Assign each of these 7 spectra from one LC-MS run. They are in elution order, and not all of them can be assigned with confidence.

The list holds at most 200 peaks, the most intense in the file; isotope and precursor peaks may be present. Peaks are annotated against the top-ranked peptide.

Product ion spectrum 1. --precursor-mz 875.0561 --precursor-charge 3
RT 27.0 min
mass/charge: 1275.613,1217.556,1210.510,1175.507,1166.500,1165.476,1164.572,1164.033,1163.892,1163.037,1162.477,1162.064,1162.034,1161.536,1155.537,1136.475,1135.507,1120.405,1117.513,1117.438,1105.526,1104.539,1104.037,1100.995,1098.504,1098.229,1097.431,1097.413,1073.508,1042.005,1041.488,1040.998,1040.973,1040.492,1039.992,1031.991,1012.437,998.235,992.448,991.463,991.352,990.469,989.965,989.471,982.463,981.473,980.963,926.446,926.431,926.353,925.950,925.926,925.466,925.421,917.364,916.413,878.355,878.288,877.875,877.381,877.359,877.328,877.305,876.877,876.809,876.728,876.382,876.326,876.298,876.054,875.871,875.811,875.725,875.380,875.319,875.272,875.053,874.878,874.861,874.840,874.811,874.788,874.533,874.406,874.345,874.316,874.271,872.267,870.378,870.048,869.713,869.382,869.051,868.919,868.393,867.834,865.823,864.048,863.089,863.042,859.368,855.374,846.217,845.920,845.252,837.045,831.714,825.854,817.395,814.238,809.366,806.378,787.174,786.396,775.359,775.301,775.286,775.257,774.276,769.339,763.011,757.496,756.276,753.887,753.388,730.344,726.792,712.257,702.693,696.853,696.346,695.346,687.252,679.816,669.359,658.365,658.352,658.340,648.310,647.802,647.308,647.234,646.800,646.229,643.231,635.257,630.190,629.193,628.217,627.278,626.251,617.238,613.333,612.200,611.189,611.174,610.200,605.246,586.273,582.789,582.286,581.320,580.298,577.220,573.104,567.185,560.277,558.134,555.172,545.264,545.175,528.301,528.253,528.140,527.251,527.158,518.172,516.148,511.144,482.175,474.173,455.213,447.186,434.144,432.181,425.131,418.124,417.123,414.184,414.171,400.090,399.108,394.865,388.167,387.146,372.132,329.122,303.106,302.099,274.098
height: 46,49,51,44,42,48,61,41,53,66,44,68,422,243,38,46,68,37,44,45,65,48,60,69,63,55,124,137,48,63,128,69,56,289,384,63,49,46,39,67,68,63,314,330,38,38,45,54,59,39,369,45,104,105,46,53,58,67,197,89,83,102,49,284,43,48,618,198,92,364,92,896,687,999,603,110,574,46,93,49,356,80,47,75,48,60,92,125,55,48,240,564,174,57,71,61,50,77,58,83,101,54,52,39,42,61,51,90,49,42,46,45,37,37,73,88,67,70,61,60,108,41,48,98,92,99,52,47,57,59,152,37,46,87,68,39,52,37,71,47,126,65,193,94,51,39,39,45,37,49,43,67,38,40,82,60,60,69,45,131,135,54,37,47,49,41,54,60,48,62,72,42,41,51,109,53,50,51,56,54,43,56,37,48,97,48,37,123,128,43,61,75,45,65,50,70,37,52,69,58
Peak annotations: 580.298: y5, 809.366: y8, 582.286: y11++, 646.800: y12++, 696.346: y13++, 817.395: y15++, 925.466: y17++, 989.471: y18++, 1039.992: y19++, 1104.037: y20++, 1161.536: y21++, 302.099: b3, 417.123: b4, 545.175: b5, 646.229: b6, 774.276: b7, 859.368: b15++, 980.963: y18-NH3++, 1217.556: y22-NH3++, 399.108: b4-H2O, 628.217: b6-H2O, 629.193: b6-NH3, 756.276: b7-H2O, 872.267: b8-NH3, 1166.500: b22-NH3++, 274.098: a3, 869.051: p-H2O+++, 869.382: p-NH3+++, 875.053: p+++, 418.124: b4 iso1, 582.789: y11++ iso1, 647.234: b6 iso1, 696.853: y13++ iso1, 869.713: p-NH3+++ iso1, 870.048: p-NH3+++ iso2, 870.378: p-NH3+++ iso3, 875.380: p+++ iso1, 981.473: y18-NH3++ iso1, 989.965: y18++ iso1, 990.469: y18++ iso2, 1040.492: y19++ iso1, 1040.998: y19++ iso2, 1104.539: y20++ iso1, 1162.034: y21++ iso1
Proposed peptides:
1. DGEDQTQDTELVETRPGGDGTFQK (prob. 90%)

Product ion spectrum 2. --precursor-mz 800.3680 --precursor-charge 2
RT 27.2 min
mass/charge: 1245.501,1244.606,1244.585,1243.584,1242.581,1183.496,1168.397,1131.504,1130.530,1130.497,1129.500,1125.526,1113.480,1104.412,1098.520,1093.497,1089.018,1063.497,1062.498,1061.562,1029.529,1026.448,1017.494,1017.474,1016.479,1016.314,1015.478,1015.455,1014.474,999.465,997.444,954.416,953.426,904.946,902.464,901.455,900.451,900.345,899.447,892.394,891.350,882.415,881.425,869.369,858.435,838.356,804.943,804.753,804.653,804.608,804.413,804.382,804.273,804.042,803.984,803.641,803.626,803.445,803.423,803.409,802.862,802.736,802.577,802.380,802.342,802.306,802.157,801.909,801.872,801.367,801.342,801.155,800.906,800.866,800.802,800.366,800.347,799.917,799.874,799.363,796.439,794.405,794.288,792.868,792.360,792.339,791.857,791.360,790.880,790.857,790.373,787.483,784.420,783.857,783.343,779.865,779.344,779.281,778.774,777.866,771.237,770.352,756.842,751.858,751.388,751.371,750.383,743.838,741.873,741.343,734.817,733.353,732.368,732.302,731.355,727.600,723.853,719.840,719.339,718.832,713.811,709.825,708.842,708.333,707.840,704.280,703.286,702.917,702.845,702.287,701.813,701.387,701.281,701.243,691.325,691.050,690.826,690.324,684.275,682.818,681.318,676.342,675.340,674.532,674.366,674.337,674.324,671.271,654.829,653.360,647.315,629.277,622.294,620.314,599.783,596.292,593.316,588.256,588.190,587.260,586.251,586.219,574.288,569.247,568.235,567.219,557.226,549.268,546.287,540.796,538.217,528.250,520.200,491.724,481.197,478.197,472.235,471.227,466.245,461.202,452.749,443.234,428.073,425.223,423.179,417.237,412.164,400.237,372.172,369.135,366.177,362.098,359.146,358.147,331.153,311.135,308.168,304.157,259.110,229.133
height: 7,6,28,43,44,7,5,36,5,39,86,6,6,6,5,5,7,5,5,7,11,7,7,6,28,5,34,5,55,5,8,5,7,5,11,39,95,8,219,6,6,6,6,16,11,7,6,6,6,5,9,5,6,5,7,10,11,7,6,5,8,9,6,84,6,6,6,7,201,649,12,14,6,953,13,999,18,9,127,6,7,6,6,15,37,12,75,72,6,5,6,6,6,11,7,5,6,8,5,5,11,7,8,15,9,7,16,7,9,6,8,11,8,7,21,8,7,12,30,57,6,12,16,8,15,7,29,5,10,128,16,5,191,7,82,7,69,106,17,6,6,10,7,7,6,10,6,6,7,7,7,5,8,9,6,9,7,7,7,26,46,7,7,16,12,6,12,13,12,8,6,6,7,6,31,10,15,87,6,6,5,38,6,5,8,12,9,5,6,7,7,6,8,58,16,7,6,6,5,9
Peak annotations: 899.447: y8, 1014.474: y9, 1129.500: y10, 308.168: b3, 471.227: b4, 586.251: b5, 701.281: b6, 794.405: y7-H2O, 882.415: y8-NH3, 997.444: y9-NH3, 1026.448: b10-H2O, 443.234: a4, 791.360: p-H2O++, 800.366: p++, 472.235: b4 iso1, 587.260: b5 iso1, 702.287: b6 iso1, 703.286: b6 iso2, 791.857: p-H2O++ iso1, 792.360: p-H2O++ iso2, 792.868: p-H2O++ iso3, 800.866: p++ iso1, 900.451: y8 iso1, 901.455: y8 iso2, 902.464: y8 iso3, 1015.478: y9 iso1, 1016.479: y9 iso2, 1130.497: y10 iso1, 1131.504: y10 iso2
Proposed peptides:
1. HIGYDDSAKGFDFK (prob. 60%)

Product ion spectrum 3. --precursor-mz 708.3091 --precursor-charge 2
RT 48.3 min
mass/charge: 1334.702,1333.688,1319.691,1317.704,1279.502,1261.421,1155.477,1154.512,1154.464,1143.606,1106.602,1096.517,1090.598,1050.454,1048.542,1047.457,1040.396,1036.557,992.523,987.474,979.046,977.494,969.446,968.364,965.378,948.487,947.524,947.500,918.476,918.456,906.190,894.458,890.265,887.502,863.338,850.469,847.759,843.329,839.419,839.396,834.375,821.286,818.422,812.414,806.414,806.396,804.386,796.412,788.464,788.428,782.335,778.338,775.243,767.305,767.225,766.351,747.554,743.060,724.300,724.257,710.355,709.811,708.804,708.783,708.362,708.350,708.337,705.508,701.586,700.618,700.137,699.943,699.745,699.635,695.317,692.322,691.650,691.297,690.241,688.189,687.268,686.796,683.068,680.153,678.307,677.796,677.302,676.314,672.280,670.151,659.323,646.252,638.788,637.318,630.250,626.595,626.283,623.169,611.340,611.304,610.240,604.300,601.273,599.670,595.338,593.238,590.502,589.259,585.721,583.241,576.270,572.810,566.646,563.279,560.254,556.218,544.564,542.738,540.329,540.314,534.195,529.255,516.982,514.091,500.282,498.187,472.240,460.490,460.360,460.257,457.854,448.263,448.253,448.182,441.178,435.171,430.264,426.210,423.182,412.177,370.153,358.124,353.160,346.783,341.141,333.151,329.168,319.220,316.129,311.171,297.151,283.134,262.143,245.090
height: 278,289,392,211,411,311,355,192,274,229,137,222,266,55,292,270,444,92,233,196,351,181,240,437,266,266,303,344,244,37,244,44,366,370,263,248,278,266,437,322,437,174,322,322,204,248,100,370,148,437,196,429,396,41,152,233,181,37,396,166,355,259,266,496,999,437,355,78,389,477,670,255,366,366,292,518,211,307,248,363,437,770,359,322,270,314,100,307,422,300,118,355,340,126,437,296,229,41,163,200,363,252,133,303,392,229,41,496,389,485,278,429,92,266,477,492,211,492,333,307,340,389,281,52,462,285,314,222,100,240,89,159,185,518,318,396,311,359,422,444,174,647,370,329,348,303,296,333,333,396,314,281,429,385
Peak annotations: 448.263: y4, 563.279: y5, 692.322: y6, 839.396: y7, 1154.512: y10, 333.151: b3, 448.182: b4, 724.300: b6, 968.364: b8, 245.090: b2-NH3, 316.129: b3-NH3
Proposed peptides:
1. FNADEFEDMVAK (prob. 90%)

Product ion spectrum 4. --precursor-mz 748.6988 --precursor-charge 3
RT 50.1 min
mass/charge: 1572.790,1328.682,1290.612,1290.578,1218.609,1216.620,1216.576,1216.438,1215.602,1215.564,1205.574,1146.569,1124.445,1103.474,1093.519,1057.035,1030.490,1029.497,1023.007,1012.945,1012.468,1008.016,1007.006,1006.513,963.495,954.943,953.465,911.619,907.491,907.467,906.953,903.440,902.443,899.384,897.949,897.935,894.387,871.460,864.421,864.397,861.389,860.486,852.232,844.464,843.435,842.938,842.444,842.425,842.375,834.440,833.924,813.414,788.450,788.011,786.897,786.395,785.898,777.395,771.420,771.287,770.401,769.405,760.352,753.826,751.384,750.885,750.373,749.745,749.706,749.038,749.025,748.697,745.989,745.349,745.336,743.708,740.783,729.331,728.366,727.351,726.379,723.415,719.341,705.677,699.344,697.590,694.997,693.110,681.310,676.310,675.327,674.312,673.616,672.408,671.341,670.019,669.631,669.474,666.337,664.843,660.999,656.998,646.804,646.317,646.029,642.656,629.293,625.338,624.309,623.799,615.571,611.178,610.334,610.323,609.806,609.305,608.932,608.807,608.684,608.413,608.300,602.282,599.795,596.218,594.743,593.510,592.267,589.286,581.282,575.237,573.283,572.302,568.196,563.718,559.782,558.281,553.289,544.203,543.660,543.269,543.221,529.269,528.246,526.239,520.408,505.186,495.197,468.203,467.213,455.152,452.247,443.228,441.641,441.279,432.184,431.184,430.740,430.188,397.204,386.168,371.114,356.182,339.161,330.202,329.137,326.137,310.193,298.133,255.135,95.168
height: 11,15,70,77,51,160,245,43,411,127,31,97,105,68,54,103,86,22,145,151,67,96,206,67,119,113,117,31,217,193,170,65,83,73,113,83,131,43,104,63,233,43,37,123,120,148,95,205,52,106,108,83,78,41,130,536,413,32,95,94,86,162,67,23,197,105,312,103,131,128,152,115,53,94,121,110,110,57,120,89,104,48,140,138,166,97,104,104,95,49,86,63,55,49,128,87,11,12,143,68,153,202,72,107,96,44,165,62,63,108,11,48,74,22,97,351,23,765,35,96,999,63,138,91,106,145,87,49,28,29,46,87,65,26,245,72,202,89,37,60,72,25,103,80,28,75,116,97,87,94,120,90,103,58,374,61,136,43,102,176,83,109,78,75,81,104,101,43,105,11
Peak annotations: 559.782: y10++, 1215.602: y11, 608.300: y11++, 1328.682: y12, 664.843: y12++, 750.373: y14++, 785.898: y15++, 842.444: y16++, 906.953: y17++, 1006.513: y19++, 671.341: y19+++, 1057.035: y20++, 432.184: b4, 674.312: b6, 745.349: b7, 1029.497: b10, 599.795: y11-NH3++, 777.395: y15-NH3++, 833.924: y16-NH3++, 897.949: y17-H2O++, 543.221: b5-H2O, 544.203: b5-NH3, 727.351: b7-H2O, 842.375: b8-NH3, 899.384: b9-NH3, 1012.468: b10-NH3, 646.317: a6, 748.697: p+++, 430.188: int TAQE, 608.807: y11++ iso1, 609.305: y11++ iso2, 609.806: y11++ iso3, 749.038: p+++ iso1, 786.395: y15++ iso1, 786.897: y15++ iso2
Proposed peptides:
1. MTAQELANGIPDSGHLYASIR (prob. 90%)

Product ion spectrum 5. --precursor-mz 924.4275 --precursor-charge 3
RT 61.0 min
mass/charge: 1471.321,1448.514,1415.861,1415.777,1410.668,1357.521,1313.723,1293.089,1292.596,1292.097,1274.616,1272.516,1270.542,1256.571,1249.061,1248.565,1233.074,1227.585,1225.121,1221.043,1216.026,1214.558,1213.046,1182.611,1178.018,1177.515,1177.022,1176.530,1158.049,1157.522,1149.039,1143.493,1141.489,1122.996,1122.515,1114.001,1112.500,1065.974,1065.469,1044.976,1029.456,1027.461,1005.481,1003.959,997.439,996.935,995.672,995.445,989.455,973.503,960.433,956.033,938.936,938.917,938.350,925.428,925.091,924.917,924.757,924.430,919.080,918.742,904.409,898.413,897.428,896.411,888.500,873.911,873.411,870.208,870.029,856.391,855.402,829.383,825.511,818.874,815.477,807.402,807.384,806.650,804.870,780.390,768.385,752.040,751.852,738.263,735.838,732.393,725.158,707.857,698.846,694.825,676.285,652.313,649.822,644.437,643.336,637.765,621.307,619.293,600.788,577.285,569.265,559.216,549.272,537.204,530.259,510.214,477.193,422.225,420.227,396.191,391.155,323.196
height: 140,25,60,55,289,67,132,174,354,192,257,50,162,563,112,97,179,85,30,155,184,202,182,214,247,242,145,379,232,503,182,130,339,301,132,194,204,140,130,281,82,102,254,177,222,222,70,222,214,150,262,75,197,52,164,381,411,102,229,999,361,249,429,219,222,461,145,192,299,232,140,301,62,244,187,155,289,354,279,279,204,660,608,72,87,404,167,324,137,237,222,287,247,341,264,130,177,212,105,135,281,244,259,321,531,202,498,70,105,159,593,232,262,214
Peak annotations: 420.227: y3, 549.272: y4, 896.411: y7, 1027.461: y8, 1141.489: y9, 1270.542: y10, 735.838: y12++, 1221.043: y21++, 1256.571: y22++, 1292.097: y23++, 530.259: b6, 643.336: b7, 780.390: b8, 707.857: b14++, 1176.530: b22++, 1233.074: b23++, 938.917: y16-H2O++, 1112.500: y19-H2O++, 569.265: b12-NH3++, 698.846: b14-H2O++, 807.384: b16-NH3++, 918.742: p-NH3+++, 924.430: p+++, 919.080: p-NH3+++ iso1, 924.757: p+++ iso1, 925.091: p+++ iso2, 925.428: p+++ iso3, 1177.022: b22++ iso1, 1177.515: b22++ iso2, 1178.018: b22++ iso3, 1292.596: y23++ iso1, 1293.089: y23++ iso2
Proposed peptides:
1. TSAAQAIHPGYGFLSENMEFAELC(+57.02)K (prob. 99%)

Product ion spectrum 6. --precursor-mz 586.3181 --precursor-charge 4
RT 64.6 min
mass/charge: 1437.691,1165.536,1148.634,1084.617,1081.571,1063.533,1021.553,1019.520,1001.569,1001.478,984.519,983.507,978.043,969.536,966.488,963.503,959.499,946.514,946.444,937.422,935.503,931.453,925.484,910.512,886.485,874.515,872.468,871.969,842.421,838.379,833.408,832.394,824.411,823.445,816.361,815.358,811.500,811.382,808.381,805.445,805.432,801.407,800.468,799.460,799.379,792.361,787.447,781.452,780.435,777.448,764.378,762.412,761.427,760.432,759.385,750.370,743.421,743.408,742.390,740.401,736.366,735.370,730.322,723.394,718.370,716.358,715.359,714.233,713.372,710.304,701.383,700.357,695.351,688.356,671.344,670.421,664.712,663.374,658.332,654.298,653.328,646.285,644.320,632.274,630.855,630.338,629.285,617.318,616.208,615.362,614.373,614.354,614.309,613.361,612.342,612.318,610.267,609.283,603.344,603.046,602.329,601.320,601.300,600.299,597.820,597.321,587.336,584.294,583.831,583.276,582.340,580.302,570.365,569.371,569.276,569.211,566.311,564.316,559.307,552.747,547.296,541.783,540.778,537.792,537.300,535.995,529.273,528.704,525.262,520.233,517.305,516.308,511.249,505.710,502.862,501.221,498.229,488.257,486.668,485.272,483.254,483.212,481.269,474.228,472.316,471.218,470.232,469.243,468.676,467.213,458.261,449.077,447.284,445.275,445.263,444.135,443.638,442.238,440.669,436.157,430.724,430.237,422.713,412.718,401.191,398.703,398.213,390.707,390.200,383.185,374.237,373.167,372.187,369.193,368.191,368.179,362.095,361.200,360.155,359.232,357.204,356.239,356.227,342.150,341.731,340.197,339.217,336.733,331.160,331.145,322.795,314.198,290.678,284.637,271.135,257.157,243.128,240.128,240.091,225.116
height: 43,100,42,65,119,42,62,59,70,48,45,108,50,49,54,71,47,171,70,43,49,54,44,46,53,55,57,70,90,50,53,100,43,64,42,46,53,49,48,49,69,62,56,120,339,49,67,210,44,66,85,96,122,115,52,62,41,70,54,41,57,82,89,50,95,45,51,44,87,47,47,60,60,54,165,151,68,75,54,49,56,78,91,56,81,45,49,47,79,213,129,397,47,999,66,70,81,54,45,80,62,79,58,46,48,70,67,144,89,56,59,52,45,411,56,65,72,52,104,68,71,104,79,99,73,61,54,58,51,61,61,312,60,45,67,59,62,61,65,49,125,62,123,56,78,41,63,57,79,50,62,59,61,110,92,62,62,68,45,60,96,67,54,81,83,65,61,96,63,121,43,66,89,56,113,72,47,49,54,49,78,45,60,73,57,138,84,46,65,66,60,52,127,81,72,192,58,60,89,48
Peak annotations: 374.237: y3, 445.275: y4, 516.308: y5, 613.361: y6, 760.432: y7, 1001.569: y9, 871.969: y16++, 243.128: b2, 390.200: b3, 969.536: b9, 671.344: b12++, 735.370: b13++, 356.227: y3-H2O, 357.204: y3-NH3, 743.408: y7-NH3, 372.187: b3-H2O, 469.243: b4-H2O, 872.468: y16++ iso1
Proposed peptides:
1. ELFPIAAQVDKEQLFPAAQVK (prob. 90%)

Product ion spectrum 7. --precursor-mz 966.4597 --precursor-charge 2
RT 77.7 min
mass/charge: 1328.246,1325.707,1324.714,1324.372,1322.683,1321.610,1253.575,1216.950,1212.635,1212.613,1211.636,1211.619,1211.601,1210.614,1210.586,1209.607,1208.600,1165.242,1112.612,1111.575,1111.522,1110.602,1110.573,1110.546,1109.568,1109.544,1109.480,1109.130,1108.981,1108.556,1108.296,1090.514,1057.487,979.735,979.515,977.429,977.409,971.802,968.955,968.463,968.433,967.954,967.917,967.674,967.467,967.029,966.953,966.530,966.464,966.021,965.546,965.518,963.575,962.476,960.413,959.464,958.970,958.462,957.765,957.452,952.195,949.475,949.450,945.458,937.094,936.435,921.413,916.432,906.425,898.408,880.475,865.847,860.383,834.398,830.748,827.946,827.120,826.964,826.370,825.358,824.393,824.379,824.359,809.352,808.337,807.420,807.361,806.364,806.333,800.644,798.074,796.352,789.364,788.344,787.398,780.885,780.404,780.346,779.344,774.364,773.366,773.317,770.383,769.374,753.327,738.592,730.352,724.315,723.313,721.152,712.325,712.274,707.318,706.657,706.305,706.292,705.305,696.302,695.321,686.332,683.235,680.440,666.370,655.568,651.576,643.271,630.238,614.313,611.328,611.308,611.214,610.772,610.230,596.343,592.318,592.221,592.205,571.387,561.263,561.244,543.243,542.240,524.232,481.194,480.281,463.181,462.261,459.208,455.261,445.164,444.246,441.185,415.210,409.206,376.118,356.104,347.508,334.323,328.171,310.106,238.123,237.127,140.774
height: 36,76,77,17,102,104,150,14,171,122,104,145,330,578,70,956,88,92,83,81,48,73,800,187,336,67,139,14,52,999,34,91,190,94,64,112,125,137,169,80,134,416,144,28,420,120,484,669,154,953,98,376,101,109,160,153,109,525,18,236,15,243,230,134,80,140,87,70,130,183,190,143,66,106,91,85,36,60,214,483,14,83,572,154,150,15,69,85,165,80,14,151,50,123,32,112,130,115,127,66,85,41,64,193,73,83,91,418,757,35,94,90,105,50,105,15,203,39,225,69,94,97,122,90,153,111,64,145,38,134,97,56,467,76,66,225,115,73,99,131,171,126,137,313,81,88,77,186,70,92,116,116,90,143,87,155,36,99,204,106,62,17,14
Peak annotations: 480.281: y4, 611.308: y5, 769.374: y7, 1108.556: y10, 1209.607: y11, 1322.683: y12, 834.398: y15++, 481.194: b4, 610.230: b5, 723.313: b6, 824.359: b7, 921.413: b8, 1321.610: b12, 462.261: y4-H2O, 463.181: b4-H2O, 592.221: b5-H2O, 705.305: b6-H2O, 806.364: b7-H2O, 695.321: a6, 957.452: p-H2O++, 966.464: p++, 459.208: int TDEL, 706.305: b6-H2O iso1, 724.315: b6 iso1, 770.383: y7 iso1, 807.361: b7-H2O iso1, 825.358: b7 iso1, 1210.614: y11 iso1, 1211.619: y11 iso2, 1212.613: y11 iso3
Proposed peptides:
1. TYTDELTPIESAMSVFK (prob. 99%)

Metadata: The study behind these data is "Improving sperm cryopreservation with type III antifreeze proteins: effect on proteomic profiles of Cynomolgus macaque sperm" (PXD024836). Washed sperm were sonicated in lysis buffer, and protein was quantified by BCA and digested with trypsin. Peptides were separated on a 25 cm C18 column with a nanoElute UHPLC and analysed label-free on a timsTOF Pro in PASEF mode. Experimental condition: organism: Macaca fascicularis; material: sperm. The peptides come from proteins digested with trypsin. Analysis was carried out on timsTOF Pro.